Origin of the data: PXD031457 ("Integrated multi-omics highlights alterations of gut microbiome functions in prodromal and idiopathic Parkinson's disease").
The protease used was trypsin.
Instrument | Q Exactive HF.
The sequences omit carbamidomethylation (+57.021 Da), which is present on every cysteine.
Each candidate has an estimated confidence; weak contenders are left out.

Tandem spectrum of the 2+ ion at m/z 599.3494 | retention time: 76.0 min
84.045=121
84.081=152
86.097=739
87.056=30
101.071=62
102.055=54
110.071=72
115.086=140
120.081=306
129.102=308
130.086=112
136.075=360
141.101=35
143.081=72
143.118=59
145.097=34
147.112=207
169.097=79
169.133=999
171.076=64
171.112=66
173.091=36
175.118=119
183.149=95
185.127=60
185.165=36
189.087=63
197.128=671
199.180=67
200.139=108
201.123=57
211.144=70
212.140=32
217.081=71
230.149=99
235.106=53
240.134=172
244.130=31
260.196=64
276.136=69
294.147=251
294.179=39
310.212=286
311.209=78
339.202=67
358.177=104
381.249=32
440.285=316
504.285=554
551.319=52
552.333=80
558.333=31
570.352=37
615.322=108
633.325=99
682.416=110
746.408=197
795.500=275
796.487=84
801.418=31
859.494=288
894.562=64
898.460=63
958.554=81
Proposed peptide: AAPVLLEPIM[Oxidation]K - very strong
PTMs: oxidation on M10; Molecular formula: C55H96N12O15S; Backbone bonds with an ion: 8 of 10; Measured neutral mass: 1196.684 Da; Order taken from the database: P8-I9
Peak identities:
84.045=121 "immonium E-H2O"
84.081=152 "immonium K-NH3"
86.097=739 "immonium L/I"
87.056=30 "n/a"
101.071=62 "n/a"
102.055=54 "immonium E"
110.071=72 "n/a"
115.086=140 "a2+"
120.081=306 "n/a"
129.102=308 "y1-H2O+"
130.086=112 "y1-NH3+"
136.075=360 "n/a"
141.101=35 "n/a"
143.081=72 "b2+"
143.118=59 "n/a"
145.097=34 "n/a"
147.112=207 "y1+"
169.097=79 "n/a"
169.133=999 "n/a"
171.076=64 "n/a"
171.112=66 "n/a"
173.091=36 "n/a"
175.118=119 "n/a"
183.149=95 "n/a"
185.127=60 "n/a"
185.165=36 "n/a"
189.087=63 "n/a"
197.128=671 "n/a"
199.180=67 "n/a"
200.139=108 "n/a"
201.123=57 "n/a"
211.144=70 "n/a"
212.140=32 "a3+"
217.081=71 "n/a"
230.149=99 "y2-CH4SO+"
235.106=53 "n/a"
240.134=172 "b3+"
244.130=31 "n/a"
260.196=64 "n/a"
276.136=69 "y2-H2O+"
294.147=251 "y2+"
294.179=39 "n/a"
310.212=286 "internal PVL"
311.209=78 "a4+"
339.202=67 "b4+"
358.177=104 "internal PIM[Oxidation]"
381.249=32 "internal APVL"
440.285=316 "y4-CH4SO+"
504.285=554 "y4+"
551.319=52 "n/a"
552.333=80 "internal PVLLE"
558.333=31 "n/a"
570.352=37 "n/a"
615.322=108 "y5-H2O+"
633.325=99 "y5+"
682.416=110 "y6-CH4SO+"
746.408=197 "y6+"
795.500=275 "y7-CH4SO+"
796.487=84 "n/a"
801.418=31 "n/a"
859.494=288 "y7+"
894.562=64 "y8-CH4SO+"
898.460=63 "n/a"
958.554=81 "y8+"